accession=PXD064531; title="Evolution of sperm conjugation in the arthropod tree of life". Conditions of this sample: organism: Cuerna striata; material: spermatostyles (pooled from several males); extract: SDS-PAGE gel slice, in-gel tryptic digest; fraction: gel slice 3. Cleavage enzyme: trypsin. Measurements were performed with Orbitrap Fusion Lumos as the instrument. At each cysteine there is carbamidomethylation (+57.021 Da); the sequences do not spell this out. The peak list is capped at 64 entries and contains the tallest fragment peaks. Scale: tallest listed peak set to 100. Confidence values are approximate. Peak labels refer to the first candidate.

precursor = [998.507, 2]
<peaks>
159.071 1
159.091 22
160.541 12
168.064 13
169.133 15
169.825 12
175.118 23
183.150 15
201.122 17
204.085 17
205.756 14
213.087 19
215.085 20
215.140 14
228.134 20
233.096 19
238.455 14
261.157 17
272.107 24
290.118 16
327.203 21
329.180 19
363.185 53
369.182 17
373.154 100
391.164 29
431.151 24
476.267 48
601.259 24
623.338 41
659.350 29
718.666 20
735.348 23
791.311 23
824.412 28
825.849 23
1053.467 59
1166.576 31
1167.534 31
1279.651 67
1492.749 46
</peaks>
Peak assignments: 363.185 y3; 476.267 y4; 623.338 y5; 824.412 y7; 1053.467 y9; 1166.576 y10; 1279.651 y11; 1492.749 y13; 290.118 b3; 391.164 b4; 272.107 b3-18; 373.154 b4-18; 601.259 b6-17; 201.122 internal-LS; 215.085 internal-MT-18; 215.140 internal-TI; 228.134 internal-IN; 233.096 internal-MT; 261.157 internal-FL; 327.203 internal-INV; 329.180 internal-TIN; 431.151 internal-NDNS
Proposed peptide: TGMTINVLLNDNSFLSEK (99%)
Theoretical neutral mass: 1994.9983 Da; Explained intensity: 68%; Stretches of unproven order: T1-M3, N6-V7, N10-D11, N12-S13, S16-K18